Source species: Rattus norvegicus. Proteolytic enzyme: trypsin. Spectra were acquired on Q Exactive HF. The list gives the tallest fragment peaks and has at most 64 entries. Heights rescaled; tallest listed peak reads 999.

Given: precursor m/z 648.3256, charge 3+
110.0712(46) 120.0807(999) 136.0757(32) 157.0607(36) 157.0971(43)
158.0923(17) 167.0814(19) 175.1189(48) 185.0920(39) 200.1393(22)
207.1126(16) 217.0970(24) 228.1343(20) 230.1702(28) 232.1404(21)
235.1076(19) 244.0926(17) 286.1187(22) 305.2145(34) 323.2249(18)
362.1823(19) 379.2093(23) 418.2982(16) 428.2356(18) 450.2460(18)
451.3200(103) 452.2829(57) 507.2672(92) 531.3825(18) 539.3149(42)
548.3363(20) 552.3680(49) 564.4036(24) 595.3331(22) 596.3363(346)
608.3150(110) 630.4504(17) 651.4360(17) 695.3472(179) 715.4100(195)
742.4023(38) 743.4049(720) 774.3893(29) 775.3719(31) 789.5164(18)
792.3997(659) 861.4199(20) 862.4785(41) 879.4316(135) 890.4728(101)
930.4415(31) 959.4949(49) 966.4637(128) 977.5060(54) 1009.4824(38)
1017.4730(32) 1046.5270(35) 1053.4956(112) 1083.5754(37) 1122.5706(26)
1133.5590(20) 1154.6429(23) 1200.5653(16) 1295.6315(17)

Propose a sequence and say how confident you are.
[+304.2071]-FSGFFSSSPSTGAFGR
Match confidence: near certain
Could also be: none

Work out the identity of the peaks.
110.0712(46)[?] 120.0807(999)[imm. F] 136.0757(32)[?] 157.0607(36)[?] 157.0971(43)[int(SP-CO)]
158.0923(17)[y1-NH3] 167.0814(19)[int(SP-H2O)] 175.1189(48)[y1] 185.0920(39)[int(SP)] 200.1393(22)[?]
207.1126(16)[int(FS-CO)] 217.0970(24)[int(FS-H2O)] 228.1343(20)[?] 230.1702(28)[?] 232.1404(21)[y2]
235.1076(19)[int(FS)] 244.0926(17)[?] 286.1187(22)[?] 305.2145(34)[cleaved tag] 323.2249(18)[?]
362.1823(19)[y3-NH3] 379.2093(23)[y3] 418.2982(16)[?] 428.2356(18)[?] 450.2460(18)[y4]
451.3200(103)[?] 452.2829(57)[b1] 507.2672(92)[y5] 531.3825(18)[?] 539.3149(42)[b2]
548.3363(20)[?] 552.3680(49)[?] 564.4036(24)[?] 595.3331(22)[?] 596.3363(346)[b3]
608.3150(110)[y6] 630.4504(17)[?] 651.4360(17)[?] 695.3472(179)[y7] 715.4100(195)[a4]
742.4023(38)[?] 743.4049(720)[b4] 774.3893(29)[y8-H2O] 775.3719(31)[y8-NH3] 789.5164(18)[?]
792.3997(659)[y8] 861.4199(20)[y9-H2O] 862.4785(41)[a5] 879.4316(135)[y9] 890.4728(101)[b5]
930.4415(31)[?] 959.4949(49)[b6-H2O] 966.4637(128)[y10] 977.5060(54)[b6] 1009.4824(38)[?]
1017.4730(32)[?] 1046.5270(35)[b7-H2O] 1053.4956(112)[y11] 1083.5754(37)[?] 1122.5706(26)[?]
1133.5590(20)[b8-H2O] 1154.6429(23)[?] 1200.5653(16)[y12] 1295.6315(17)[?]